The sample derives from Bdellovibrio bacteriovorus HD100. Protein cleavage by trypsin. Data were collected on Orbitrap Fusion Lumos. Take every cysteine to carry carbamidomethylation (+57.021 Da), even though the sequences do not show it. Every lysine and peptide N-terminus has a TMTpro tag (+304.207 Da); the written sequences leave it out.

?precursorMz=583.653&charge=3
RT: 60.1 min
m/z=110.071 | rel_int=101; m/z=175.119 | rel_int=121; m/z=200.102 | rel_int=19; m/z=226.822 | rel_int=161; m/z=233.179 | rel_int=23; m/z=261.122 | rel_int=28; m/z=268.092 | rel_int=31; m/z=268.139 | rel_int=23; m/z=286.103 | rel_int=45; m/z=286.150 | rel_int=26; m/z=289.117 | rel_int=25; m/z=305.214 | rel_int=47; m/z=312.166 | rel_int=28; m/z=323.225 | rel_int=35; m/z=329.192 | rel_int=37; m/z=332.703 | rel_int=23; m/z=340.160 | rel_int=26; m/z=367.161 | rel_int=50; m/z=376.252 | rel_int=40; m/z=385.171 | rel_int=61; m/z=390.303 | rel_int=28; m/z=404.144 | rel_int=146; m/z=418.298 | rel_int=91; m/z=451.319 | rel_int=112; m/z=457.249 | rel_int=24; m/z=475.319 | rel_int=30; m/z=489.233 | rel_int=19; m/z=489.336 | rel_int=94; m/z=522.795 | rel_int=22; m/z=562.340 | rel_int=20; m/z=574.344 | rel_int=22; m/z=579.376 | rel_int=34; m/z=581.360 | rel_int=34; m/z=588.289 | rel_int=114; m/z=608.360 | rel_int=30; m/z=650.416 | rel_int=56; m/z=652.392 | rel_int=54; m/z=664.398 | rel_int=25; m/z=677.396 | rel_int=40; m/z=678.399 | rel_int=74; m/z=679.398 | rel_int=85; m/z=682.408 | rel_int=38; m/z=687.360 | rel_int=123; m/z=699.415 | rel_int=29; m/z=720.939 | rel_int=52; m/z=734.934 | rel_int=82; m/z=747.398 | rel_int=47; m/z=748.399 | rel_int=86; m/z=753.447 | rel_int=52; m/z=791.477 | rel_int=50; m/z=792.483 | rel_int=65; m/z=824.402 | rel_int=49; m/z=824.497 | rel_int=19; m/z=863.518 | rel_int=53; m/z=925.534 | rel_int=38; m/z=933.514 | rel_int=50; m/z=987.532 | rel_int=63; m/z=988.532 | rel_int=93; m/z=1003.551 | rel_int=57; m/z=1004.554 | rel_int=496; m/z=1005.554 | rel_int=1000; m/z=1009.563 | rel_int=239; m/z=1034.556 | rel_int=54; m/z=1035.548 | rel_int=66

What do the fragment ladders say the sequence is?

Precursor at m/z 583.653 and 3+, hence neutral mass 1747.937 Da.

y series from the C-terminal end, starting value H2O + H+ (19.018):
y1 175.119: +156.101 = R
y3 329.192: +154.073 = a mass that would fit G + P
y4 457.249: +128.057 = Q
y5 588.289: +131.040 = M
y6 687.360: +99.071 = V
The gap from the last y ion to the whole peptide (MH+) is 1061.58, which corresponds to a gap of unknown composition

Stepping through the b ions from the N-terminus, beginning from a proton (1.007):
b1 418.298: +417.291 = L/I with the terminal +304.21
b2 581.360: +163.062 = Y
b3 682.408: +101.048 = T
b4 753.447: +71.039 = A
b6 925.534: +172.087 = a mass that would fit A + T

Given the precursor mass, the b ion at 925.534 and the y ion at 687.360 break bonds that are 137.06 apart: H

These singly charged ions give only part of the sequence: LYTA[172.087 Da]HVMQ[154.073 Da]R. I and L are not distinguished.

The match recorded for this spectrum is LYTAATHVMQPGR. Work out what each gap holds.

172.087 = AT (calculated 172.085)
154.073 = PG (calculated 154.074)
Total: 1747.936 Da calculated, 1747.937 Da from the precursor.

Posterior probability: 0.99
Assigned peaks: 687.360 [y6], 175.119 [y1], 588.289 [y5], 110.071 [imm(H)], 418.298 [b1], 753.447 [b4], 305.214 [whole tag], 925.534 [b6], 682.408 [b3], 329.192 [y3], 581.360 [b2], 312.166 [y3-NH3], 390.303 [a1], 664.398 [b3-H2O], 457.249 [y4], 522.795 [b7-H2O^2]